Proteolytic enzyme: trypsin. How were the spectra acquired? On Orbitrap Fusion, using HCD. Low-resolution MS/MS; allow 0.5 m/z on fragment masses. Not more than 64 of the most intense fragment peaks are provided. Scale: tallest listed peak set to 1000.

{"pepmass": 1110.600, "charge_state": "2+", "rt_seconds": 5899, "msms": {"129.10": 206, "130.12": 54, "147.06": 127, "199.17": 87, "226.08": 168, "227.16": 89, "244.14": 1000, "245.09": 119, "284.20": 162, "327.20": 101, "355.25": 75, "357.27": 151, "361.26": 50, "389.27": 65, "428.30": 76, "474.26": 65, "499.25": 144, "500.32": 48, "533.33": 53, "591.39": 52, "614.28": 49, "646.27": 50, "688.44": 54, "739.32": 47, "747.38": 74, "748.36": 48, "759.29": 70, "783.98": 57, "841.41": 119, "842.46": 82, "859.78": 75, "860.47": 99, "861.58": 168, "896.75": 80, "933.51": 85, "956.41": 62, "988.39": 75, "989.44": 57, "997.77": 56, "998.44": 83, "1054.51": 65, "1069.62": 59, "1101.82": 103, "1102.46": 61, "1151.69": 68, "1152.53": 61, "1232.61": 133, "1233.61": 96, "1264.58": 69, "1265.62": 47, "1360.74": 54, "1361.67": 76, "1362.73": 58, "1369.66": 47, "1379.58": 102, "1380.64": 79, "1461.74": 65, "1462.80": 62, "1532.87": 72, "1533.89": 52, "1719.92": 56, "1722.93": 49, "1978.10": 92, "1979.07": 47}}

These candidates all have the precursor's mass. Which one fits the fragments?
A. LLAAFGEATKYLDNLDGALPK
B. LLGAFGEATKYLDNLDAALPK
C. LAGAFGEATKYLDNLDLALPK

LLGAFGEATKYLDNLDAALPK (B). Matched b and y ions: 9 for A, 30 for B and 10 for C.

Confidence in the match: 0.99
Assigned peaks:
129.10 y1-H2O
147.06 y1
199.17 a2
226.08 y2-H2O
227.16 b2
244.14 y2
284.20 b3
327.20 a4
355.25 b4
357.27 y3
428.30 y4
474.26 a5
499.25 y5
500.32 y5 iso1
614.28 y6
688.44 b7
747.38 b14 2+
759.29 b8
841.41 y8
860.47 b9
861.58 b16 2+
933.51 y17 2+
956.41 y9
997.77 y19 2+
1069.62 y10
1101.82 precursor-H2O 2+
1151.69 b11
1152.53 b11 iso1
1232.61 y11
1233.61 y11 iso1
1264.58 b12
1265.62 b12 iso1
1360.74 y12
1361.67 b13-H2O
1379.58 b13
1380.64 b13 iso1
1461.74 y13
1462.80 y13 iso1
1532.87 y14
1533.89 y14 iso1